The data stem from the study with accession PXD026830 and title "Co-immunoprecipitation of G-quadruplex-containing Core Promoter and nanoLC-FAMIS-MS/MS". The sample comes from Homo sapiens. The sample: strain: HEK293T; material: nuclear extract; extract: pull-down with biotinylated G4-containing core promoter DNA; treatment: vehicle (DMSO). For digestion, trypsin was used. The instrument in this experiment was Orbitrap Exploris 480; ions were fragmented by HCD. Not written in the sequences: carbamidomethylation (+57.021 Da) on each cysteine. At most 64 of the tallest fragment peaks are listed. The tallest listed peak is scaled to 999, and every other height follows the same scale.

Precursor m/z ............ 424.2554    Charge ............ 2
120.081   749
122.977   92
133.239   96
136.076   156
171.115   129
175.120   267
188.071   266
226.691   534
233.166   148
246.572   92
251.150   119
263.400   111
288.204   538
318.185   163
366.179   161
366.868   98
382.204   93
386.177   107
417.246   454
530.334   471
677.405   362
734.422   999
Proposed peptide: LGFIEIR
Conf.: 0.99
PTMs: none
Chemical formula: C40H66N10O10
Calculated monoisotopic mass: 846.4963 Da
Mass error: -0.1 ppm
Bond coverage: 6 of 6
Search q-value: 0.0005
Measured neutral mass: 846.496 Da
Peptide ends: one end was not made by the enzyme
Annotated peaks: 120.081 is imm F, 171.115 is b2, 175.120 is y1, 288.204 is y2, 318.185 is b3, 417.246 is y3, 530.334 is y4, 677.405 is y5, 734.422 is y6